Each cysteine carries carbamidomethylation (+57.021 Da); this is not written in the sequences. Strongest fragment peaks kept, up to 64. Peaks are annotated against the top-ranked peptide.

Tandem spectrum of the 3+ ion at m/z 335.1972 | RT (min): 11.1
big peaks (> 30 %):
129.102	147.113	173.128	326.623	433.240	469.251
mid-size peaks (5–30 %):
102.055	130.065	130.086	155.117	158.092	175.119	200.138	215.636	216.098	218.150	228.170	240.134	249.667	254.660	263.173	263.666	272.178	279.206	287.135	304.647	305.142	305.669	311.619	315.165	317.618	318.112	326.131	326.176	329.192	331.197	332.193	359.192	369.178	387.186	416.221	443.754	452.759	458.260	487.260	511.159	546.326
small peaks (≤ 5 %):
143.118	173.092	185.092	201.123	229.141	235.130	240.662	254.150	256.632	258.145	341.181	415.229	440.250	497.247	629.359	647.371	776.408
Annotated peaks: y1 147.113, y2 218.150, y3 332.193, y4 433.240, y5 546.326, y6 647.371, y7 776.408, y8^2+ 452.759, b2 228.170, b4 458.260, y1-H2O 129.102, y1-NH3 130.086, y2-H2O 200.138, y2-NH3 201.123, y3-NH3 315.165, y4-H2O 415.229, y6-H2O 629.359, y8-H2O^2+ 443.754, b4-H2O 440.250, precursor-H2O^3+ 329.192, int(TNA) 287.135, int(KET-H2O) 341.181, int(KET) 359.192, imm E 102.055
Potential peptides:
  VKETLTNAK 99%
PTMs: none | Theoretical neutral mass: 1002.5710 Da | Bonds covered: 8 of 8 | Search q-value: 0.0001 | Neutral mass: 1002.570 Da | Order taken from the database: none

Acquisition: The sample under study is from Marchantia polymorpha. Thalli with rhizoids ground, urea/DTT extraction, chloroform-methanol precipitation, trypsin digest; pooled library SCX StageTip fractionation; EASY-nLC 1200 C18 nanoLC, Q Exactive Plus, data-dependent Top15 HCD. Sample conditions: run type: fraction series; material: thallus with rhizoids; pooled conditions: Tak-1, Tak-2, Mpfer-1, Mpmri-1; extract: strong cation exchange fractionation; fraction: SCX fraction 7. For digestion, trypsin was used. Data were collected with HCD fragmentation on Q Exactive Plus.